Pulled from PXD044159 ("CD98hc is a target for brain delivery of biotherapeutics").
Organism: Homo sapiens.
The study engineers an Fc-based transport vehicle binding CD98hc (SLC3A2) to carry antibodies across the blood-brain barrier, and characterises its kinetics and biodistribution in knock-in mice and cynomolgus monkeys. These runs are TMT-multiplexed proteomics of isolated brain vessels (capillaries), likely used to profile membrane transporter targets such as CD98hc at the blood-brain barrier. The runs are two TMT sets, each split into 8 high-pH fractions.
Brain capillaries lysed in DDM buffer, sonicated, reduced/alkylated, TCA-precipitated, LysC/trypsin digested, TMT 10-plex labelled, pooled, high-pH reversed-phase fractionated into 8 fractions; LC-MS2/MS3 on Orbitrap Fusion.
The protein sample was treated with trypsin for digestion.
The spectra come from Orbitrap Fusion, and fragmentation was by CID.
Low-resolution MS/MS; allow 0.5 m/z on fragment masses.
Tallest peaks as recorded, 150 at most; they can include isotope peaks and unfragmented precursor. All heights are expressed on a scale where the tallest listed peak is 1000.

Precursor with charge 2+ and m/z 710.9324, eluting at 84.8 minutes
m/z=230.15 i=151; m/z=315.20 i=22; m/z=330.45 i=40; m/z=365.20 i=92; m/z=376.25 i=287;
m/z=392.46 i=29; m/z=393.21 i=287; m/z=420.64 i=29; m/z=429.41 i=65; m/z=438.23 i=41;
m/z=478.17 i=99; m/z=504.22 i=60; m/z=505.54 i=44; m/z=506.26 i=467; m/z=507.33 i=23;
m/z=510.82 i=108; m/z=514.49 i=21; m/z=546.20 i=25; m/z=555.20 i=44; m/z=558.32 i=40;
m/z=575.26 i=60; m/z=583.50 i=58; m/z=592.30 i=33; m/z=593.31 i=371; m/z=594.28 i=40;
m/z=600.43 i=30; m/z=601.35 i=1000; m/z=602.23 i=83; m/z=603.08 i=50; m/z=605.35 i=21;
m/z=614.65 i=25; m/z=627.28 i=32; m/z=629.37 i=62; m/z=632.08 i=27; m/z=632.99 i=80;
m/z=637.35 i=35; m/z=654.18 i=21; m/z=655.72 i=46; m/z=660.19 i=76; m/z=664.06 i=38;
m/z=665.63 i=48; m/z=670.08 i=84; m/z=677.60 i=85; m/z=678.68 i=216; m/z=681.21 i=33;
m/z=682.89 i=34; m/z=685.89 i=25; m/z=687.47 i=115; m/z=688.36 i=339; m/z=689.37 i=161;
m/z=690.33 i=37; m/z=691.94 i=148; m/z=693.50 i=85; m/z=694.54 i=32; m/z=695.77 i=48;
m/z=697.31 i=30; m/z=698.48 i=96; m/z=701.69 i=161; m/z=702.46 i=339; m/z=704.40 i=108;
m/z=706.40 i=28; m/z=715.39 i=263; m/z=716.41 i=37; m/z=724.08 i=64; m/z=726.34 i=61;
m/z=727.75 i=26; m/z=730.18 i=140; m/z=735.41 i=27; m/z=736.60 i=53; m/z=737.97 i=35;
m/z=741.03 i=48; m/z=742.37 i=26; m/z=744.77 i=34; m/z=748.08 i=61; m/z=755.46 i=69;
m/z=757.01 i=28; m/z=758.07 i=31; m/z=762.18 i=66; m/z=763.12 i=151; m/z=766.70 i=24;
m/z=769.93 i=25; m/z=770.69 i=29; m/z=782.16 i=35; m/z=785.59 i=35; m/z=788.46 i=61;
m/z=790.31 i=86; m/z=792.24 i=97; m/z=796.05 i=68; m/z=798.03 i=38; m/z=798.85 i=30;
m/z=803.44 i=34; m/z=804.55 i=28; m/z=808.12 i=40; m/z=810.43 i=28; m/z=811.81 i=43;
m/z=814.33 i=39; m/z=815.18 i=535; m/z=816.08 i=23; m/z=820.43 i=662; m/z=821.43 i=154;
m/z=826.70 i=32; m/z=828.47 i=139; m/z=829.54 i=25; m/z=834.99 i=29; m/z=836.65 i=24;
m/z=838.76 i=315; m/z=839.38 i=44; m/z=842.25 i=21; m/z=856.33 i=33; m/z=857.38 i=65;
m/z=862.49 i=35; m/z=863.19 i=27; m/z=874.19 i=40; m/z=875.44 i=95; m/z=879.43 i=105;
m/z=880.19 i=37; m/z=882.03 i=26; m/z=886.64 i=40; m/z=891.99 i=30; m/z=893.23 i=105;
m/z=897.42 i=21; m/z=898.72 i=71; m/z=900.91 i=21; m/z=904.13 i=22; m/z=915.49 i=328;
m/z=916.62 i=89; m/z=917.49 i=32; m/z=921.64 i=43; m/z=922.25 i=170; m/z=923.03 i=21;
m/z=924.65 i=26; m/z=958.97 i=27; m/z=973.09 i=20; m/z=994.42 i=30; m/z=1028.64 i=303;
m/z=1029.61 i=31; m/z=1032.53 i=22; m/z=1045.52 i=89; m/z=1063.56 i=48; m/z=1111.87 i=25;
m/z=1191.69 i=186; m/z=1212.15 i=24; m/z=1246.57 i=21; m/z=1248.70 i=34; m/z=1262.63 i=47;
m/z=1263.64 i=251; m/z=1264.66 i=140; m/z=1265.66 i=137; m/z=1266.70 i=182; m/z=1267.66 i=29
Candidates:
1. (tmt)-YLSINPQK(tmt) (confidence 99%)
Mods: a TMT 6/10/11-plex tag on the N-terminus and a TMT 6/10/11-plex tag on K8 | Matched intensity: 41% | Bonds covered: 7 of 7 | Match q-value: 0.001 | Observed mass: 1419.850 Da
Fragment assignments: 365.20 a1, 376.25 y1, 393.21 b1, 478.17 a2, 504.22 y2, 506.26 b2, 507.33 b2 13C, 575.26 b3-H2O, 593.31 b3, 594.28 b3 13C, 601.35 y3, 602.23 y3 13C, 688.36 b4-H2O, 689.37 b4-H2O 13C, 706.40 b4, 715.39 y4, 716.41 y4 13C, 803.44 b5-NH3, 820.43 b5, 821.43 b5 13C, 828.47 y5, 829.54 y5 13C, 915.49 y6, 916.62 y6 13C, 1028.64 y7, 1029.61 y7 13C, 1045.52 b7